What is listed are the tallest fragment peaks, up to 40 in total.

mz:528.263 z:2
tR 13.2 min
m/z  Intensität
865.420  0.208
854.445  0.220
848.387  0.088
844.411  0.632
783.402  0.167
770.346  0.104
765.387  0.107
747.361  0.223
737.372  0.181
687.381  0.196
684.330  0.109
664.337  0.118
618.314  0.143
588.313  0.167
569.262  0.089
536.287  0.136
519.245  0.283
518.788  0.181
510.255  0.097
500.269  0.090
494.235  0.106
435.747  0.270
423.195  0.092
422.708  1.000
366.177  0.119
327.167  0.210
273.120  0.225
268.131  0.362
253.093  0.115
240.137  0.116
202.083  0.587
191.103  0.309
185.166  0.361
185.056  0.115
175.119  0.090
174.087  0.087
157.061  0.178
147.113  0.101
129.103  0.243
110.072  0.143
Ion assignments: 191.103 (y2+ +TA) | 684.330 (y6+) | 783.402 (y7+ +V) | 854.445 (y8+ +A) | 202.083 (b2+ +SN) | 273.120 (b3+ +A) | 865.420 (b8+) | 765.387 (y7-H2O+) | 185.056 (b2-NH3+) | 848.387 (b8-NH3+) | 174.087 (a2+) | 366.177 (int. DHL) | 494.235 (int. DHLQ) | 110.072 (immonium H)
ID: SNAVDHLQTA [99%]
Mods: none; Molecular formula: C43H70N14O17; Matched intensity: 31%; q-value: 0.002; Source protein: Ferredoxin (SAMN02745219_02238, A0A1M6I7X9); Protein positions: 89-98; Peptide ends: one end was not made by the enzyme

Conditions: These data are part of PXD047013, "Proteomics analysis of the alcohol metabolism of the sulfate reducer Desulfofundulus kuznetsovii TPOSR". Organism: Desulfofundulus sp. TPOSR. Conditions of this sample: strain: TPOSR (DSM 110707); genome: GCF_011393055.1; material: cells; treatment: methanol (20 mM) as electron donor; time: mid-exponential phase. Digestion enzyme: trypsin. The spectra come from Orbitrap Exploris 480, and fragmentation was by HCD.